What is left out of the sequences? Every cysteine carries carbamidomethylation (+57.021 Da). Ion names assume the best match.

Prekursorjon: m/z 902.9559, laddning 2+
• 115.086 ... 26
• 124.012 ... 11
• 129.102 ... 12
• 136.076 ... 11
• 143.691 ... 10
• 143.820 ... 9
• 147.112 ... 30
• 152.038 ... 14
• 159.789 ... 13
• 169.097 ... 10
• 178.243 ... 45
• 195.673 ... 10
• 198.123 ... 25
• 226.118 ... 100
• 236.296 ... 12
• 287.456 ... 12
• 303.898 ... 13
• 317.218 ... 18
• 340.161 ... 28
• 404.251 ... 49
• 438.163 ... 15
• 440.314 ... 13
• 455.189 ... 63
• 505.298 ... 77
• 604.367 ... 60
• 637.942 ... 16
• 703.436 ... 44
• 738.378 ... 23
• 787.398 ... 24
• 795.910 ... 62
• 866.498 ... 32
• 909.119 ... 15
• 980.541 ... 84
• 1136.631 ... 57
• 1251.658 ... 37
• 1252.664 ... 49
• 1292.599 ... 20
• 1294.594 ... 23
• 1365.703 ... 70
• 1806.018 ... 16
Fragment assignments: {"y1": 147.11, "y3": 317.22, "y4": 404.25, "y5": 505.30, "y6": 604.37, "y7": 703.44, "y8": 866.50, "y9": 980.54, "y11": 1136.63, "y12": 1251.66, "y13": 1365.70, "y15^2+": 795.91, "y1-18": 129.10, "y14-18^2+": 738.38, "y15-17^2+": 787.40, "internal PQ-28": 198.12, "internal PQ": 226.12, "internal PQN": 340.16, "internal DPQN": 455.19, "imm(Y)": 136.08, "y12 isotope": 1252.66}
Call: VDPQNDGVNYVVTSGLK (99%)
PTMs: none
Calculated monoisotopic mass: 1803.9003 Da
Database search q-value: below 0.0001
Precursor neutral mass: 1803.897 Da

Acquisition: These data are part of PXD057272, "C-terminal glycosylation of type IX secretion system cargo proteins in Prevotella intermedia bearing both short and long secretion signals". The sample was prepared from Prevotella intermedia ATCC 25611 = DSM 20706. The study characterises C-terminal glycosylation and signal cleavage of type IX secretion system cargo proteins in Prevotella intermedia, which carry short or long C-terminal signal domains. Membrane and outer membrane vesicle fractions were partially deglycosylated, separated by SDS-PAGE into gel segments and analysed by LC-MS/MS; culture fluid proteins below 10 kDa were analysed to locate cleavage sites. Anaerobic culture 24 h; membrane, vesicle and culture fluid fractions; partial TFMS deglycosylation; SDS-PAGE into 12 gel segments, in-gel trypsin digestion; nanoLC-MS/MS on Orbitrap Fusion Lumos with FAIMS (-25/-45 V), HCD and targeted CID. Sample details: strain: ATCC 25611; medium: brain-heart infusion and tryptic soy broth with hemin, vitamin K and cysteine; time: 24 h growth. Proteolytic enzyme: trypsin. Source instrument: Orbitrap Fusion Lumos.